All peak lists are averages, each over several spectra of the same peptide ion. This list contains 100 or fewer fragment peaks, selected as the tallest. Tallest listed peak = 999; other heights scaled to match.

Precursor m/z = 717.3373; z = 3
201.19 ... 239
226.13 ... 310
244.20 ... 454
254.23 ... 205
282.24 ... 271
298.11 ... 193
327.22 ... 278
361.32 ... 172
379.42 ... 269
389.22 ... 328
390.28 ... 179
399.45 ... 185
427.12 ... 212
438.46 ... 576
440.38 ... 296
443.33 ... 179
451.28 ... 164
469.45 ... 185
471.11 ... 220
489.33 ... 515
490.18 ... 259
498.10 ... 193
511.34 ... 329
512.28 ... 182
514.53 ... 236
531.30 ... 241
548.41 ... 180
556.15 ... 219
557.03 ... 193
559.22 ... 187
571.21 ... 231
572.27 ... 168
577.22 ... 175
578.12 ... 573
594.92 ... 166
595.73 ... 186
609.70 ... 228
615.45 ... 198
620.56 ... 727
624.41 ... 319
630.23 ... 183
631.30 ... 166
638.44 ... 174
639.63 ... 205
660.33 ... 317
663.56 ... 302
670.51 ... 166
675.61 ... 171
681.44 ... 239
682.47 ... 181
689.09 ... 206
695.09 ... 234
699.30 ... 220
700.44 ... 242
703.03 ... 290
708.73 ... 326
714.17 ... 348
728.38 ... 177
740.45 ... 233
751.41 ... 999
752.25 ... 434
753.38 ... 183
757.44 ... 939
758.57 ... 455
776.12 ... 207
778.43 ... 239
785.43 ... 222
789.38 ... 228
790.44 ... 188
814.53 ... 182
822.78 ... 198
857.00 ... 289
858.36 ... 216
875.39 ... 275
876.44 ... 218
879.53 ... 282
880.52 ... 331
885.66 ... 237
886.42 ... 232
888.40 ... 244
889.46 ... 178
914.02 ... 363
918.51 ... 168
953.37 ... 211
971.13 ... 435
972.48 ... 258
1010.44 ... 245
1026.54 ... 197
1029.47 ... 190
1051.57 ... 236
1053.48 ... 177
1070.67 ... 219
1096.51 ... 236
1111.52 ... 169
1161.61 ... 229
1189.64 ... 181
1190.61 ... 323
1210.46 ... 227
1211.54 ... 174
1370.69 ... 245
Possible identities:
* PQTLALGVC[Carbamidomethyl]NGC[Carbamidomethyl]QMMSNLR	99%
Share of listed intensity explained: 21% | Backbone bonds with an ion: 12 of 18 | Protein's organism: Escherichia coli | Residues whose order the peaks leave open: P1-Q2, L4-A5, C9-N10, S16-R19
Marked peaks:
y6: 751.41
y5: 620.56
y4: 489.33
y6 iso1: 752.25
b5: 511.34
b6: 624.41
b2: 226.13
b4 or y7++: 440.38
y7: 879.53
b3: 327.22
y11: 1370.69
b13++: 700.44
b7: 681.44
y9: 1096.51
b11: 1111.52

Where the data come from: Species: Escherichia coli. Fragment ions were generated by HCD. Fragment masses are of low resolution, good to about 0.5 m/z.